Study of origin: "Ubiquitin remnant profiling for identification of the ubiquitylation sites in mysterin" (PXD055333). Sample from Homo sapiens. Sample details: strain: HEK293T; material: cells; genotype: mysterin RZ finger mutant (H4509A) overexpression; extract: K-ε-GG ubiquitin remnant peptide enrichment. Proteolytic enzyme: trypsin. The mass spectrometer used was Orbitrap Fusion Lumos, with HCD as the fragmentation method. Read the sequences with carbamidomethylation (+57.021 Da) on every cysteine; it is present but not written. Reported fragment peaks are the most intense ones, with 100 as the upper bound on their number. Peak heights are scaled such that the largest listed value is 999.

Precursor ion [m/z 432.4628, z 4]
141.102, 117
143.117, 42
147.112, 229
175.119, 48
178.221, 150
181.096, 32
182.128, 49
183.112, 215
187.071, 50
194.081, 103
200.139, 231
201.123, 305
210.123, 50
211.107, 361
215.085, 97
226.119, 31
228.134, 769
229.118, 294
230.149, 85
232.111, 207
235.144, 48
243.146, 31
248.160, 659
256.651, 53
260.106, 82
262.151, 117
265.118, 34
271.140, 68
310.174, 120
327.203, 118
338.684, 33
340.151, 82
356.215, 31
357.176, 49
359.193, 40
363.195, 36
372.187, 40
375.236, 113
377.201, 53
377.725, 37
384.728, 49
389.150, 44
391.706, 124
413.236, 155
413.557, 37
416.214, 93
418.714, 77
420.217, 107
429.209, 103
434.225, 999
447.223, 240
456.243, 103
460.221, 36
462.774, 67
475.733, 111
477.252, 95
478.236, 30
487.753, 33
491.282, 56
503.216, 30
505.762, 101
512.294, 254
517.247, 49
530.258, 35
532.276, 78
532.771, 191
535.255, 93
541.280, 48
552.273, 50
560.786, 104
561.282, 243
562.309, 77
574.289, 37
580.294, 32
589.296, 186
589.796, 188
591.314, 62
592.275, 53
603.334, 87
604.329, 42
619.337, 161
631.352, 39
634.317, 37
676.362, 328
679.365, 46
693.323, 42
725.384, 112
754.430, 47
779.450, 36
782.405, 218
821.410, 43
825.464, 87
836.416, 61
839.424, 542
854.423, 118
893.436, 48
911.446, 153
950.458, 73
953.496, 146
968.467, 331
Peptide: CVEENNGVAK[GG]HISR
ID confidence: 0.90
Lower-ranked matches: none
Elemental formula: C69H115N25O25S
Calculated mass: 1725.8217 Da
Error: +0.2 ppm
Intensity explained: 11%
Bond coverage: 10 of 13
Protein: Neutral amino acid transporter B(0) (SLC1A5, Q15758)
Protein positions: 363-376
Protein's organism: Homo sapiens
Residues the ladder does not order: C1-V2, E4-N6
Explained peaks:
y1: 175.119
y2: 262.151
y3: 375.236
y4: 512.294
y4++: 256.651
y5: 754.430
y5++: 377.725
y6: 825.464
y6++: 413.236
y7++: 462.774
y8++: 491.282
b2: 260.106
b3: 389.150
a2: 232.111